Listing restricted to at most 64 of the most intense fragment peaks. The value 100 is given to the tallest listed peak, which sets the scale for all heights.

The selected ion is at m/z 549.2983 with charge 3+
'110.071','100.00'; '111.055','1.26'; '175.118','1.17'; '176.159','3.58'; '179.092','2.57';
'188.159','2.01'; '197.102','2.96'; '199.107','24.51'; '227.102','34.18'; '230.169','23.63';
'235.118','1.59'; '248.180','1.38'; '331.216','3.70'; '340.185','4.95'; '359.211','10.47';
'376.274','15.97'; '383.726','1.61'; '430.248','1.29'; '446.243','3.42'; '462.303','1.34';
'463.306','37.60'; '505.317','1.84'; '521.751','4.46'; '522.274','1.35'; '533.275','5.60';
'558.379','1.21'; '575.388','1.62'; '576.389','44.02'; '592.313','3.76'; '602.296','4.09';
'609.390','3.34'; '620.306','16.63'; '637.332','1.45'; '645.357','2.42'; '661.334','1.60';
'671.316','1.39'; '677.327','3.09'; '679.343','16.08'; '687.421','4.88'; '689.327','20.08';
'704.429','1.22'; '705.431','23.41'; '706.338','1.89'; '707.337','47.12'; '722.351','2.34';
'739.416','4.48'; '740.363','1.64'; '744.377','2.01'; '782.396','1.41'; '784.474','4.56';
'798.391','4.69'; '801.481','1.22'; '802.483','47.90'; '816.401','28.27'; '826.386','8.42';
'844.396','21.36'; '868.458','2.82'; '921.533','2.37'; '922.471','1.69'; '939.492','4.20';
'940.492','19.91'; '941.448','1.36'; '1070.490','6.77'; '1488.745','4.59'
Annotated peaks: [(110.071, "imm(H)"), (199.107, "internal-PE-CO"), (227.102, "internal-PE"), (230.169, "cleaved tag"), (235.118, "internal-HP"), (331.216, "a1"), (340.185, "internal-PEL"), (359.211, "b1"), (376.274, "y1"), (446.243, "b2"), (463.306, "y2"), (533.275, "b3"), (558.379, "y3-H2O"), (576.389, "y3"), (592.313, "y9-NH3^2+"), (602.296, "b4-H2O"), (620.306, "b4"), (679.343, "a5"), (687.421, "y4-H2O"), (689.327, "b5-H2O"), (705.431, "y4"), (707.337, "b5"), (784.474, "y5-H2O"), (802.483, "y5"), (816.401, "a6"), (826.386, "b6-H2O"), (844.396, "b6"), (921.533, "y6-H2O"), (941.448, "b7"), (1070.490, "b8")]
Suggested sequence: [+229.1629]-ESSSSHPELSK[+229.1629] [99%]
Mass error: +0.4 ppm
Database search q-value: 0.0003
Measured neutral mass: 1644.873 Da
Stretches of unproven order: none

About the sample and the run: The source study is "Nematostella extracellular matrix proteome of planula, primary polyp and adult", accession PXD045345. The sample derives from Nematostella vectensis. Protease: trypsin. Which instrument? Q Exactive.